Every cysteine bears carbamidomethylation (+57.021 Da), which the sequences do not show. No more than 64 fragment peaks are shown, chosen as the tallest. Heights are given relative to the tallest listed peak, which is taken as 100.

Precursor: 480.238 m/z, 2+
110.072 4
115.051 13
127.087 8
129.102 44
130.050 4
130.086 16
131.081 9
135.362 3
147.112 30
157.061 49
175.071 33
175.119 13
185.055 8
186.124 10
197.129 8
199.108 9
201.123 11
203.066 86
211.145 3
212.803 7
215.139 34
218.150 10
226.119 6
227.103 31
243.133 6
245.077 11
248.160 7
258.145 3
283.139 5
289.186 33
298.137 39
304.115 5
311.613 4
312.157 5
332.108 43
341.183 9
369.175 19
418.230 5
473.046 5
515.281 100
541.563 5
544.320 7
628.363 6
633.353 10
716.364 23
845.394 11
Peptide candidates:
  SDEIPEAAK (high)
Monoisotopic mass: 958.4607 Da | Intensity explained: 72% | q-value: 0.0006 | Protein's organism: Escherichia coli | Order not fixed by the main ion series: S1-D2
Explained peaks: 129.102 y1-18; 130.086 y1-17; 147.112 y1; 175.071 a2; 185.055 b2-18; 199.108 int PE-28; 201.123 y2-17; 203.066 b2; 211.145 int IP; 215.139 int EI-28; 218.150 y2; 227.103 int PE; 243.133 int EI; 245.077 int DE; 258.145 y5^2+; 289.186 y3; 298.137 int PEA; 304.115 a3; 332.108 b3; 369.175 int PEAA; 418.230 y4; 515.281 y5; 628.363 y6

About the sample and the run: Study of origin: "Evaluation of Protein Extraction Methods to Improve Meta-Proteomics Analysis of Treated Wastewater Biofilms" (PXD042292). Peptides were generated by digestion with trypsin. Data acquired on Q Exactive HF.